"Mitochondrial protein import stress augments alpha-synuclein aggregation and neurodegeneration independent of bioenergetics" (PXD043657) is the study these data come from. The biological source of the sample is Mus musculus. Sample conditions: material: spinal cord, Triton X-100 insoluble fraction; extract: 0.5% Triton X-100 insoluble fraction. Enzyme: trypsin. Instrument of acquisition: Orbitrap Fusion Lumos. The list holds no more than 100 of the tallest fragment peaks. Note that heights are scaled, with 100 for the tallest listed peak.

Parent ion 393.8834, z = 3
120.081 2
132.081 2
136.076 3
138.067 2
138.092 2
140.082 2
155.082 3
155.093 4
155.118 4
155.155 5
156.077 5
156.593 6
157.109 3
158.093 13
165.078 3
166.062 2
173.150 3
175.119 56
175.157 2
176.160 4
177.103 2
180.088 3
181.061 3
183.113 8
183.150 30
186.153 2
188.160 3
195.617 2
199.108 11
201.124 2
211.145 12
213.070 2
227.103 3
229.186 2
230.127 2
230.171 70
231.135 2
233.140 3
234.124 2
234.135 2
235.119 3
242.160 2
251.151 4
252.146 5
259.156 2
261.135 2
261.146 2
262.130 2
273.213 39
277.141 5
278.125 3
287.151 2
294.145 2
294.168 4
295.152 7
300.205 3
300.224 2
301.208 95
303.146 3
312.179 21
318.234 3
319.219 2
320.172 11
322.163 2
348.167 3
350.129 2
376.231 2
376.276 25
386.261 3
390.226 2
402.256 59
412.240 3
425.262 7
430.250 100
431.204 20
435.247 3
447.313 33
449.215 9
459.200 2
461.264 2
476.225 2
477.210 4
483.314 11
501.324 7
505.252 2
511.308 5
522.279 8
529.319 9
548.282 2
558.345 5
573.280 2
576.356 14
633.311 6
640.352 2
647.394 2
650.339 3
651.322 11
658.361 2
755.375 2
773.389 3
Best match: (+229.16)-AEVEN(-17.03)LHR
Match confidence: highly likely, 90%
Precursor error: +3.1 ppm | Intensity explained: 61% | Cleavages seen: 7 of 7 | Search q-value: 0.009 | Taxon: Mus musculus | Precursor neutral mass: 1178.628 Da | Residues the ladder does not order: none
Annotation:
m/z 156.593: y2++
m/z 157.109: y1-H2O
m/z 158.093: y1-NH3
m/z 175.119: y1
m/z 230.171: whole tag
m/z 251.151: internal-LH
m/z 273.213: a1
m/z 294.168: y2-H2O
m/z 295.152: y2-NH3
m/z 301.208: b1
m/z 312.179: y2
m/z 348.167: internal-N(-17.03)LH
m/z 402.256: a2
m/z 412.240: b2-H2O
m/z 425.262: y3
m/z 430.250: b2
m/z 477.210: internal-EN(-17.03)LH
m/z 501.324: a3
m/z 505.252: y4-NH3
m/z 511.308: b3-H2O
m/z 522.279: y4
m/z 529.319: b3
m/z 633.311: y5-H2O
m/z 640.352: b4-H2O
m/z 651.322: y5
m/z 658.361: b4
m/z 755.375: b5